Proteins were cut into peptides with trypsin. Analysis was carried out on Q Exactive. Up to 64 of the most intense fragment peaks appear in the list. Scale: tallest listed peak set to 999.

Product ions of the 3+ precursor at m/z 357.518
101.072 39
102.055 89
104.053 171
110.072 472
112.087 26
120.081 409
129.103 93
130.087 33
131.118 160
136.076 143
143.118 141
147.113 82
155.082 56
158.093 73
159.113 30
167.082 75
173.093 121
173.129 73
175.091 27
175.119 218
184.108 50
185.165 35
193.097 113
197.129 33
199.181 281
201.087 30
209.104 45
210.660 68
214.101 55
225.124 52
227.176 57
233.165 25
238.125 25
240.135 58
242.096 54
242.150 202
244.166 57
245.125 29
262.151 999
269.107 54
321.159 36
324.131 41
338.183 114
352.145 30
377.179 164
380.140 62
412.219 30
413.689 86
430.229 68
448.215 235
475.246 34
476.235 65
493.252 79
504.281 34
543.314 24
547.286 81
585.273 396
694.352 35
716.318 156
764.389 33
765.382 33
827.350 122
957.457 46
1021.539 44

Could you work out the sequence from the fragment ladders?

With m/z 357.518 and charge 3+, the precursor has a neutral mass of 1069.532 Da.

Starting from water plus a proton (19.018), the y series reads from the C-terminus:
y1 175.119: +156.101 = R
y2 262.151: +87.032 = S
y3 377.179: +115.028 = perhaps D
y4 448.215: +71.036 = A
y5 585.273: +137.058 = H
y6 716.318: +131.045 = M
y8 957.457: +241.139 = perhaps L/I + Q (order unknown)
Whole peptide (MH+) minus the last y ion: 113.08 = L/I

So far the sequence reads L[gap 241.139]MHA[gap 115.028]SR, with masses in place of the unread parts. L = Leu or Ile.

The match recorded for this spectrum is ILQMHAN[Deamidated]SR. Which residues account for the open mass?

The gap of 241.139 is LQ, calculated 241.143.
The gap of 115.028 is N[Deamidated], calculated 115.027.
The peptide's calculated mass is 1069.534 Da.

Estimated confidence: almost certain
Identified fragments:
y2: 262.151
imm(H): 110.072
y5: 585.273
a2: 199.181
y4: 448.215
y1: 175.119
int. LQ: 242.150
imm(M): 104.053
y3: 377.179
y6: 716.318
y7-NH3: 827.350
y7-H2O^2: 413.689
y1-NH3: 158.093
b2: 227.176
int. MH: 269.107
y8: 957.457
int. HA: 209.104
int. HAN[Deamidated]: 324.131
imm(Q): 101.072
y2-NH3: 245.125
imm(R-NH3): 112.087